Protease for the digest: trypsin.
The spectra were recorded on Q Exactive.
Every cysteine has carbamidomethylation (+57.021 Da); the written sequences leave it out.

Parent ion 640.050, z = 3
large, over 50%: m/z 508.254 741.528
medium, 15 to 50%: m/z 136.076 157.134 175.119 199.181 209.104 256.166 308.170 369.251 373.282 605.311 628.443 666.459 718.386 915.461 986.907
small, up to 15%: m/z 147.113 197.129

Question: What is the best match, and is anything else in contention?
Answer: AHVEAPIAGSMILAAILLK
ID confidence: 99%

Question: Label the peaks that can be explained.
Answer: y1 (147.113) | b2 (209.104) | internal LAA (256.166) | b3 (308.170) | internal ILAA (369.251) | y3 (373.282) | b5 (508.254) | b6 (605.311) | y6 (628.443) | b7 (718.386) | y7 (741.528) | b10-18 (915.461)

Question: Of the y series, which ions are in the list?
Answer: y1, y3, y6 and y7.